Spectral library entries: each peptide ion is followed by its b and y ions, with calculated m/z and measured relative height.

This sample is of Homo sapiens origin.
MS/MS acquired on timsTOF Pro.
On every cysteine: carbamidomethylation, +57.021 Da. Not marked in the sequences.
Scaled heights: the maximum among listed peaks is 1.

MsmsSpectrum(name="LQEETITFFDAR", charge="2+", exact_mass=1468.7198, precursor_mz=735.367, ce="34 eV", mass_to_charge=[246.156, 371.193, 500.235, 508.251, 655.320, 714.367, 756.367, 869.452, 1099.542], intensity=[0.595, 0.268, 1.000, 0.262, 0.512, 0.119, 0.232, 0.512, 0.679], ann=["y2", "b3", "b4", "y4", "y5", "b6", "y6", "y7", "y9"])

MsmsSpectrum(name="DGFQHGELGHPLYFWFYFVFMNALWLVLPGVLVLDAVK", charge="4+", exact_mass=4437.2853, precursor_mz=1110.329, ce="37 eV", mass_to_charge=[545.329, 761.474, 910.556, 913.572, 1010.624, 1121.513, 1123.708, 1222.777, 1335.861], intensity=[0.224, 1.000, 0.698, 0.854, 0.319, 0.319, 0.388, 0.440, 0.586], ann=["y5", "y14 2+", "y17 2+", "y9", "y10", "b18 2+", "y11", "y12", "y13"])

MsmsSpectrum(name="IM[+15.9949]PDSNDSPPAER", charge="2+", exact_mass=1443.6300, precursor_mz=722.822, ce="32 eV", mass_to_charge=[304.162, 473.206, 674.281, 771.363, 1141.483], intensity=[1.000, 0.608, 0.843, 0.716, 0.676], ann=["y2", "b4", "b6", "y7", "b11"])

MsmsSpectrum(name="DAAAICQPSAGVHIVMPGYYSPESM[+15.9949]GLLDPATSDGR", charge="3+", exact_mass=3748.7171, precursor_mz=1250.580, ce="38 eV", mass_to_charge=[258.108, 329.146, 602.260, 703.337, 931.448, 1064.978, 1143.538, 1251.575, 1574.739], intensity=[0.369, 0.416, 0.351, 0.561, 0.257, 0.397, 0.425, 1.000, 0.369], ann=["b3", "b4", "b6", "y7", "y9", "y20 2+", "b22 2+", "b24 2+", "y30 2+"])

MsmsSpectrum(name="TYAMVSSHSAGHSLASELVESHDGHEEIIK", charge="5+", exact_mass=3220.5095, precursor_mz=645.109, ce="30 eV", mass_to_charge=[265.118, 539.270, 566.264, 582.786, 631.366, 861.421, 996.997], intensity=[0.500, 1.000, 0.383, 0.648, 0.305, 0.359, 0.594], ann=["b2", "y9 2+", "b5", "y10 2+", "y5", "y15 2+", "y18 2+"])

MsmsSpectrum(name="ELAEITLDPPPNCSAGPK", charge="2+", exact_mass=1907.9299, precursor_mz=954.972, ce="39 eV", mass_to_charge=[314.171, 443.214, 459.256, 556.298, 619.287, 657.345, 770.429, 830.383, 885.456, 927.435, 1024.488, 1079.562, 1139.515, 1176.615, 1252.599], intensity=[0.460, 0.158, 0.792, 0.719, 0.403, 0.827, 0.554, 0.338, 0.432, 0.345, 1.000, 0.417, 0.871, 0.216, 0.072], ann=["b3", "b4", "y5", "b5", "y6", "b6", "b7", "y8", "b8", "y9", "y10", "b10", "y11", "b11", "y12"])

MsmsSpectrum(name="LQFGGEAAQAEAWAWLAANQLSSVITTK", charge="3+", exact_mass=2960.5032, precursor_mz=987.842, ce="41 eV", mass_to_charge=[248.160, 349.208, 462.292, 503.261, 561.361, 632.304, 648.393, 766.428, 848.509, 1090.610, 1102.516, 1161.647, 1173.553, 1232.684, 1430.670], intensity=[0.900, 0.427, 0.755, 0.718, 0.773, 0.827, 1.000, 0.982, 0.173, 0.646, 0.082, 0.200, 0.436, 0.682, 0.191], ann=["y2", "y3", "y4", "b5", "y5", "b6", "y6", "y14 2+", "y8", "y10", "b11", "y11", "b12", "y12", "b14"])

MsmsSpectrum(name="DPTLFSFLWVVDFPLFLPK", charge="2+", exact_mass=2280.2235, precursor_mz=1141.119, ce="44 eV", mass_to_charge=[314.135, 427.219, 574.287, 661.319, 714.455, 861.523, 921.472, 976.550, 1075.619, 1174.687, 1206.619, 1360.766], intensity=[0.857, 0.786, 0.607, 1.000, 0.643, 0.420, 0.812, 0.902, 0.232, 0.616, 0.562, 0.652], ann=["b3", "b4", "b5", "b6", "y6", "y7", "b8", "y8", "y9", "y10", "b10", "y11"])

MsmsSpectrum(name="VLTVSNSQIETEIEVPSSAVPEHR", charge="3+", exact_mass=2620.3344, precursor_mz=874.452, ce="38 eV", mass_to_charge=[604.307, 660.849, 725.370, 795.411, 1004.503, 1207.607, 1301.658, 1320.691], intensity=[0.711, 0.605, 0.338, 1.000, 0.394, 0.465, 0.563, 0.282], ann=["y11 2+", "y12 2+", "y13 2+", "y7", "y18 2+", "y11", "b12", "y12"])

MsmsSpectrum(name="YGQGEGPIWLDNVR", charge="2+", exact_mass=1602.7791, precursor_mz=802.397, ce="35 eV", mass_to_charge=[274.187, 349.151, 388.230, 406.172, 503.257, 535.215, 592.236, 616.341, 802.373, 802.421, 915.505, 988.452, 1012.557, 1069.579, 1198.621, 1255.643], intensity=[0.588, 0.722, 0.677, 0.399, 0.949, 0.633, 0.310, 1.000, 0.304, 0.405, 0.335, 0.057, 0.392, 0.532, 0.544, 0.405], ann=["y2", "b3", "y3", "b4", "y4", "b5", "b6", "y5", "b8", "y6", "y7", "b9", "y8", "y9", "y10", "y11"])

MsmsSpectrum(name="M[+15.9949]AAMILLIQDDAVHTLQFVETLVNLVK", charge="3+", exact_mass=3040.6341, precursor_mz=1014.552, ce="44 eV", mass_to_charge=[290.117, 421.157, 534.241, 572.377, 647.326, 685.461, 752.443, 760.410, 786.508, 820.972, 873.494, 1001.552, 1014.518, 1021.052, 1085.081, 1141.623, 1254.707, 1289.746, 1412.288], intensity=[0.333, 0.378, 0.205, 1.000, 0.333, 0.429, 0.359, 0.417, 0.417, 0.487, 0.327, 0.385, 0.494, 0.974, 0.404, 0.250, 0.327, 0.397, 0.340], ann=["b3", "b4", "b5", "y5", "b6", "y6", "y13 2+", "b7", "y7", "y14 2+", "b8", "b9", "b18 2+", "y18 2+", "y19 2+", "y20 2+", "y22 2+", "y11", "y25 2+"])

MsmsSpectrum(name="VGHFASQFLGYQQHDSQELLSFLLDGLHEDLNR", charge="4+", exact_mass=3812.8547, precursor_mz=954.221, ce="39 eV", mass_to_charge=[289.162, 294.156, 300.150, 392.191, 441.224, 512.262, 591.299, 599.294, 646.315, 727.352, 783.374, 821.433, 874.421, 877.975, 987.505, 1030.466, 1044.526, 1068.507, 1143.551], intensity=[0.500, 0.899, 0.798, 0.554, 0.726, 0.625, 1.000, 0.292, 0.583, 0.315, 0.238, 0.411, 0.131, 0.458, 0.244, 0.375, 0.226, 0.339, 0.447], ann=["y2", "b3", "b6 2+", "y6 2+", "b4", "b5", "y10 2+", "b6", "y5", "b7", "y6", "y14 2+", "b8", "y15 2+", "b9", "b18 2+", "b10", "y9", "b20 2+"])

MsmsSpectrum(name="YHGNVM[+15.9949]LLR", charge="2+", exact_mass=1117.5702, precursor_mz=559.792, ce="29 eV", mass_to_charge=[301.130, 358.151, 472.194, 548.323, 571.262, 647.391, 718.298, 761.434, 818.455], intensity=[0.350, 0.370, 0.247, 0.383, 0.226, 0.173, 0.037, 0.296, 1.000], ann=["b2", "b3", "b4", "y4", "b5", "y5", "b6", "y6", "y7"])

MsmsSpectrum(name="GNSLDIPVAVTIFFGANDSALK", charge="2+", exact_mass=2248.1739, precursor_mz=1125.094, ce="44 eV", mass_to_charge=[487.215, 600.299, 647.336, 718.373, 775.394, 796.420, 867.457, 966.525, 1069.531, 1182.615, 1283.663, 1453.769], intensity=[0.758, 1.000, 0.477, 0.674, 0.402, 0.136, 0.311, 0.151, 0.485, 0.568, 0.068, 0.242], ann=["b5", "b6", "y6", "y7", "y8", "b8", "b9", "b10", "y10", "y11", "y12", "y14"])